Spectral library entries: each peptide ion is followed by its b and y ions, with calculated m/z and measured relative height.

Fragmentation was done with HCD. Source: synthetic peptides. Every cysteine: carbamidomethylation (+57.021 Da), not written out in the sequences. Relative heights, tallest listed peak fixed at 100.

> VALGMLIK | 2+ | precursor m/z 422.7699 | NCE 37
147.113	100	y1
171.113	99	b2
260.197	86	y2
281.175	4	y5(2+)
284.197	15	b3
373.281	44	y3
504.321	13	y4
561.343	61	y5
674.427	42	y6
745.464	36	y7

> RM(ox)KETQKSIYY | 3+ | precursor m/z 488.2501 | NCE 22
182.081	43	y1
281.144	1	b4(2+)
331.668	1	b5(2+)
345.145	12	y2
395.697	1	b6(2+)
432.239	1	b3
459.745	3	b7(2+)
503.261	3	b8(2+)
559.803	27	b9(2+)
561.281	1	b4
641.335	100	b10(2+)
673.356	1	y5
902.462	2	y7

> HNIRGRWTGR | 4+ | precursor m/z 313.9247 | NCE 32
175.119	100	y1
232.140	89	y2
252.109	54	b2
333.188	85	y3
334.530	11	y8(3+)
366.699	73	y6(2+)
372.544	44	y9(3+)
519.267	36	y4

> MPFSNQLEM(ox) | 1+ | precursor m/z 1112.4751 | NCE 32
166.053	41	y1
229.101	26	b2
295.096	34	y2
376.169	100	b3
408.180	24	y3
536.238	11	y4
577.244	69	b5
705.302	88	b6
818.387	30	b7
947.429	15	b8
981.435	10	y8

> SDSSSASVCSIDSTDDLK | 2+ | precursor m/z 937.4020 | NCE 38
147.113	40	y1
203.066	100	b2
260.197	65	y2
290.098	49	b3
375.224	41	y3
377.130	9	b4
464.162	7	b5
490.251	39	y4
535.199	10	b6
591.298	42	y5
622.231	4	b7
678.330	95	y6
793.357	88	y7
906.441	28	y8
993.474	50	y9
1153.504	66	y10
1252.573	22	y11
1339.605	29	y12
1410.642	7	y13
1497.674	3	y14

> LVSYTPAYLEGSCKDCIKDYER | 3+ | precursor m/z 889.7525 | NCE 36
175.119	65	y1
213.160	63	b2
300.192	39	b3
467.225	100	y3
582.252	50	y4
710.347	29	y5
765.837	28	y12(2+)
886.901	20	y14(2+)
968.432	32	y15(2+)
983.461	60	y7
1052.477	45	y17(2+)
1098.488	43	y8
1226.583	32	y9
1386.614	30	y10
1473.646	25	y11
1530.667	53	y12

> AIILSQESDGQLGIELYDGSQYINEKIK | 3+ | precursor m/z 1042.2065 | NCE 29
147.113	11	y1
185.128	68	b2
298.213	100	b3
388.292	11	y3
411.297	16	b4
631.377	16	y5
935.483	17	y16(2+)
957.489	38	b9
1084.565	15	y19(2+)
1142.079	15	y20(2+)
1142.569	25	b11
1179.637	27	y10
1185.595	42	y21(2+)
1250.116	15	y22(2+)
1294.664	16	y11
1314.145	14	y23(2+)
1357.661	30	y24(2+)
1414.203	13	y25(2+)
1457.727	15	y12
1699.854	13	y14

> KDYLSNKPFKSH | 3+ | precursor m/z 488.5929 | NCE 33
156.077	100	y1
243.109	43	y2
244.129	15	b2
308.166	40	y5(2+)
371.204	20	y3
372.214	6	y6(2+)
407.193	9	b3
429.235	3	y7(2+)
472.751	10	y8(2+)
473.753	2	b8(2+)
518.272	19	y4
520.277	12	b4
529.293	10	y9(2+)
607.309	8	b5
610.825	8	y10(2+)
611.335	7	b10(2+)
615.325	77	y5
668.338	17	y11(2+)
721.352	5	b6
743.420	4	y6
849.446	4	b7
857.463	3	y7
944.495	9	y8
1057.579	2	y9
1093.568	1	b9

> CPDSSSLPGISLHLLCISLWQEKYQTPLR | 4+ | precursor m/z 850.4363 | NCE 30
175.119	43	y1
258.091	20	b2
373.118	46	b3
385.256	32	y3
453.264	16	y7(2+)
460.150	24	b4
486.303	24	y4
547.182	8	b5
581.814	10	y9(2+)
614.362	36	y5
674.854	35	y10(2+)
676.319	24	b13(2+)
729.058	14	y17(3+)
731.396	12	y11(2+)
732.861	15	b14(2+)
747.298	22	b7
774.912	19	y12(2+)
777.425	88	y6
789.403	18	b15(2+)
795.763	8	y19(3+)
831.454	20	y13(2+)
852.465	11	y21(3+)
884.816	100	y22(3+)
905.520	42	y7
911.469	36	y14(2+)
922.511	9	y23(3+)
968.011	51	y15(2+)
980.532	18	y25(3+)
1024.553	38	y16(2+)
1026.019	10	b19(2+)
1034.563	51	y8
1075.542	8	b28(3+)
1093.083	30	y17(2+)
1149.625	20	y18(2+)
1162.621	45	y9
1193.141	19	y19(2+)
1326.720	40	y22(2+)
1348.701	30	y10
1548.817	12	y12

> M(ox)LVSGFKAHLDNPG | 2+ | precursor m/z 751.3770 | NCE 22
173.092	32	y2
261.127	19	b2
287.135	16	y3
360.195	29	b3
402.162	5	y4
447.227	3	b4
515.246	6	y5
608.313	6	b11(2+)
621.317	7	y12(2+)
651.317	6	b6
652.305	5	y6
665.335	100	b12(2+)
713.861	15	b13(2+)
723.342	10	y7
779.412	3	b7
850.449	5	b8
851.437	3	y8
987.508	9	b9
998.505	3	y9
1055.527	9	y10
1100.592	8	b10
1142.559	34	y11
1215.619	15	b11
1241.627	11	y12
1329.662	20	b12